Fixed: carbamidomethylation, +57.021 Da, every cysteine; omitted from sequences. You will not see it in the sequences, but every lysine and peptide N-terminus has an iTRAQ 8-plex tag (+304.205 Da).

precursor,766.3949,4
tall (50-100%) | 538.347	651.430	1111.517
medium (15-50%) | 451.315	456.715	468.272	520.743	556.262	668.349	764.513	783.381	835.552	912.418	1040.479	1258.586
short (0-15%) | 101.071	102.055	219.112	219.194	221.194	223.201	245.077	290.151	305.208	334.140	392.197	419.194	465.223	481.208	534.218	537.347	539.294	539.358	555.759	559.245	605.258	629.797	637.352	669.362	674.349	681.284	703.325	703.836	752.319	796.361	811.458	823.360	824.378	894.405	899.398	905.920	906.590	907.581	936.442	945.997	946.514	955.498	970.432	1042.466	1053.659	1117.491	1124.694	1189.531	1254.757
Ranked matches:
1. YAEDEQAFFADFAEAFAALISK (0.99)
Modifications: only the fixed ones; Explained intensity: 63%; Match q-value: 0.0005; Protein: Plant heme peroxidase family profile domain-containing protein (PTTT1_LOCUS8944, A0A8J9S1J7); Neutral mass: 3061.550 Da
Fragment matches: [(451.315, "y1 +K"), (538.347, "y2 +S"), (651.430, "y3 +I"), (764.513, "y4 +L"), (835.552, "y5 +A"), (906.590, "y6 +A"), (1053.659, "y7 +F"), (1124.694, "y8 +A"), (468.272, "b1 +Y"), (668.349, "b3 +AE"), (783.381, "b4 +D"), (912.418, "b5 +E"), (1040.479, "b6 +Q"), (1111.517, "b7 +A"), (1258.586, "b8 +F"), (894.405, "b5-H2O"), (219.112, "int(AF)"), (245.077, "int(ED)"), (290.151, "int(AFA)"), (334.140, "int(FAD)"), (419.194, "int(FAEA)"), (481.208, "int(FFAD)"), (101.071, "immonium Q"), (102.055, "immonium E")]

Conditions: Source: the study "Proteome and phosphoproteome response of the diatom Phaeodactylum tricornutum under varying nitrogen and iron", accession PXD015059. Species sampled: Phaeodactylum tricornutum. The sample: material: cells. Enzyme used for proteolysis: trypsin. Instrument = LTQ Orbitrap Velos.